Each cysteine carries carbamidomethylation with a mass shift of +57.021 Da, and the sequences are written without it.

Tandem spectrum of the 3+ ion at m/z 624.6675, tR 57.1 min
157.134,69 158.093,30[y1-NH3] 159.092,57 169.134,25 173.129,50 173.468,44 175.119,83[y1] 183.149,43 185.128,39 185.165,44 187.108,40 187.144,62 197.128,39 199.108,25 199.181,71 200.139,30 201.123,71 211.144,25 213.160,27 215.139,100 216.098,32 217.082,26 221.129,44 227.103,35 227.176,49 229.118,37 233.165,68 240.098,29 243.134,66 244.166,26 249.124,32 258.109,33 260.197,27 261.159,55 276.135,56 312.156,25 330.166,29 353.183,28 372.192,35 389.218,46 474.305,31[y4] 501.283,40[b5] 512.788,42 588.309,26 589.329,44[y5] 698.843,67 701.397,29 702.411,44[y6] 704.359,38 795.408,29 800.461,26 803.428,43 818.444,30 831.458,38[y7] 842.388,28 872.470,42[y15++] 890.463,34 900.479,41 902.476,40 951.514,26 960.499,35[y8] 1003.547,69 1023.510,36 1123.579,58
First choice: GAKPFPVSQEEIDSVLR (99%)
Formula: C83H134N22O27; Calculated monoisotopic mass: 1870.9789 Da; Mass error: +1.0 ppm; Cleavages seen: 8 of 16; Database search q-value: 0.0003; Stretches of unproven order: G1-A2, K3-F5, P6-Q9, S14-L16

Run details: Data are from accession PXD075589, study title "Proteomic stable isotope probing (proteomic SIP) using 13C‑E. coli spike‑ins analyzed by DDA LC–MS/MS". Sample conditions: organism: mouse gut microbiome with Escherichia coli spike-in; material: feces peptides spiked with E. coli peptides; treatment: 13C-labeled E. coli peptide spike-in; dose: 2 atom% 13C. Proteolysis: trypsin. The peptide ions were fragmented by HCD; the mass spectrometer was Orbitrap Fusion.